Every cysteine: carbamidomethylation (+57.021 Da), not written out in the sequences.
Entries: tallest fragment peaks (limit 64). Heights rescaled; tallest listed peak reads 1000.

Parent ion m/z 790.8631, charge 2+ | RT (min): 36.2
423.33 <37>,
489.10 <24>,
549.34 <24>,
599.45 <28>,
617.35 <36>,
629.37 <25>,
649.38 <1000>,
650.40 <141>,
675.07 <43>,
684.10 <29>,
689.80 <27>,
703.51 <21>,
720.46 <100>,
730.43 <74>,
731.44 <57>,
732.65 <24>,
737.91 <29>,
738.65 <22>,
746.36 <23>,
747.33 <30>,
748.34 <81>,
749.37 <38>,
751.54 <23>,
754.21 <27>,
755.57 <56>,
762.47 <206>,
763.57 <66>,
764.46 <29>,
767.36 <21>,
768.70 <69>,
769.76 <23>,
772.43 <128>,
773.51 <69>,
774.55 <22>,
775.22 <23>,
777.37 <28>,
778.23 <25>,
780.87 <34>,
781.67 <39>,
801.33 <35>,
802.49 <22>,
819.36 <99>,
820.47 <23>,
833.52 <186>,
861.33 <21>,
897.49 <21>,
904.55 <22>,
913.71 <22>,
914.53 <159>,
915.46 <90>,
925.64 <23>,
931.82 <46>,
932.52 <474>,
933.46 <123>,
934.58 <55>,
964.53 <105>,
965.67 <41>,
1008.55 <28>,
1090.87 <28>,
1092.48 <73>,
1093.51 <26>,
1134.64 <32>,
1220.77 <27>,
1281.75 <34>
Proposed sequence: SDSAQQMAIPEFEK - almost certain
PTMs: none
Chemical formula: C67H105N17O25S
Calculated monoisotopic mass: 1579.7188 Da
Intensity explained: 63%
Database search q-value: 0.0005
From protein: Protein AroA(G) (aroA, P39912)
Residues: 332-345
Organism: Bacillus subtilis
Measured neutral mass: 1579.712 Da
Termini: one end was not made by the enzyme
Stretches of unproven order: S1-Q6, P10-E11, F12-K14
Labelled peaks:
649.38: y(5)
932.52: b(9)
762.47: y(6)
833.52: y(7)
914.53: b(9)-H2O
650.40: y(5) iso1
933.46: b(9) iso1
964.53: y(8)
819.36: b(8)
748.34: b(7)
730.43: b(7)-H2O
763.57: y(6) iso1
965.67: y(8) iso1
749.37: b(7) iso1
423.33: y(3)
617.35: b(6)
801.33: b(8)-H2O
820.47: b(8) iso1

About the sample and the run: The sample was taken from Bacillus subtilis subsp. subtilis str. 168. Sample conditions: strain: 168 trp+; material: cells (intracellular proteins); extract: Lys-C digest; method: LTQ Orbitrap Elite, CID. Fragmented using CID. Low-resolution MS/MS; allow 0.5 m/z on fragment masses.